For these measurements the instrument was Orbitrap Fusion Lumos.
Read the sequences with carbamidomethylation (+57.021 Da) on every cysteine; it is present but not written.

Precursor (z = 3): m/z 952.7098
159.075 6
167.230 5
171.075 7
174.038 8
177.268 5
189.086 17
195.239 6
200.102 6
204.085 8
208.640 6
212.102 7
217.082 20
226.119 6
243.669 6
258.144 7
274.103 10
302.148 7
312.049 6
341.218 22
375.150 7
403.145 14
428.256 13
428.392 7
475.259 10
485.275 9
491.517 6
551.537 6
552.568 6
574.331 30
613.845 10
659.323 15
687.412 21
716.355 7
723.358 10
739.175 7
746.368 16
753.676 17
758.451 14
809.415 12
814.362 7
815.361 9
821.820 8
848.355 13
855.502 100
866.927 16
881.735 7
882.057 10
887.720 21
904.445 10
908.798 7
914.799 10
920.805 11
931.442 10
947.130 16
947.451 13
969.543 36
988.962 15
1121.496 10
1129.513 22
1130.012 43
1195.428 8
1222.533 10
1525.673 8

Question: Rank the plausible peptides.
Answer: SEGET(ph)S(ph)EDEDEFDEKNPAIVQTAR
ID confidence: near certain, 98%

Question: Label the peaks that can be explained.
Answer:
y4: 475.259
y5: 574.331
y6: 687.412
y7: 758.451
y8: 855.502
y8 2+: 428.256
y9: 969.543
y9 2+: 485.275
y11 2+: 613.845
y14 2+: 809.415
y15 2+: 866.927
y16 2+: 931.442
y17 2+: 988.962
b2: 217.082
b3: 274.103
b4: 403.145
a2: 189.086
a4: 375.150
int. NP: 212.102
int. EK: 258.144
int. IVQ: 341.218

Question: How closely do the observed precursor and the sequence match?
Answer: Calc. m/z 952.7093, error +0.6 ppm.